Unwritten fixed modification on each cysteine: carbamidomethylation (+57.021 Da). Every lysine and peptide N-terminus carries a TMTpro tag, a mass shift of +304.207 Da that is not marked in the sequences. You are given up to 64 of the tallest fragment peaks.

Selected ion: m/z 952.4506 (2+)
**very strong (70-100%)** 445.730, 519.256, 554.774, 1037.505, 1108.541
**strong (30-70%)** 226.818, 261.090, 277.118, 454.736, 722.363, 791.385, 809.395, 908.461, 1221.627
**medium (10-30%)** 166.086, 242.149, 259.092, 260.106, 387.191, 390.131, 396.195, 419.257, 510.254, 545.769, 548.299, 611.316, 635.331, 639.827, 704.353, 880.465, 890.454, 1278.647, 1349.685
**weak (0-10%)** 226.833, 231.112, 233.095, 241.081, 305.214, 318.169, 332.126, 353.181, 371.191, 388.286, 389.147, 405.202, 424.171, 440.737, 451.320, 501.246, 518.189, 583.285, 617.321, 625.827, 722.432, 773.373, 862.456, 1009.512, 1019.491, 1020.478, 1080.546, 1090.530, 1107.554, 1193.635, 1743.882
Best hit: NESSSVEALGAMEEF
Confidence in the match: 99%
Alternative assignments: none found
Modified residues: only the fixed ones; Molecular formula: C74[13C]7H127N17[15N]2O31S; Monoisotopic mass: 1902.8842 Da; Share of listed intensity explained: 59%; Protein: Carbamoyl-phosphate synthase (carB, Q6MPJ5); Species: Bdellovibrio bacteriovorus; Precursor neutral mass: 1902.887 Da; Order not fixed by the main ion series: none
Explained peaks: [(166.086, "y1"), (424.171, "y3"), (419.257, "b1"), (548.299, "b2"), (635.331, "b3"), (722.363, "b4"), (809.395, "b5"), (908.461, "b6"), (1037.505, "b7"), (1108.541, "b8"), (1221.627, "b9"), (1278.647, "b10"), (1349.685, "b11"), (277.118, "y2-H2O"), (617.321, "b3-H2O"), (704.353, "b4-H2O"), (791.385, "b5-H2O"), (890.454, "b6-H2O"), (1019.491, "b7-H2O"), (1020.478, "b7-NH3"), (1090.530, "b8-H2O"), (880.465, "a6"), (1009.512, "a7"), (1080.546, "a8"), (1193.635, "a9"), (233.095, "int(ME-CO)"), (241.081, "int(EE-H2O)"), (242.149, "int(ALG)"), (259.092, "int(EE)"), (260.106, "int(GAM)"), (261.090, "int(ME)"), (332.126, "int(AME)"), (371.191, "int(EALG)"), (389.147, "int(GAME)"), (390.131, "int(MEE)"), (305.214, "intact tag")]

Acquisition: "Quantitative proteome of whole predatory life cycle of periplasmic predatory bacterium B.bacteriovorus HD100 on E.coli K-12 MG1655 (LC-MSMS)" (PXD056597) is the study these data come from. Species of origin: Bdellovibrio bacteriovorus HD100. Recorded for this sample: strain: HD100 and K-12 MG1655; material: cell pellet; genotype: wild type; medium: Ca/HEPES buffer. The peptides come from proteins digested with trypsin. MS instrument: Orbitrap Fusion Lumos.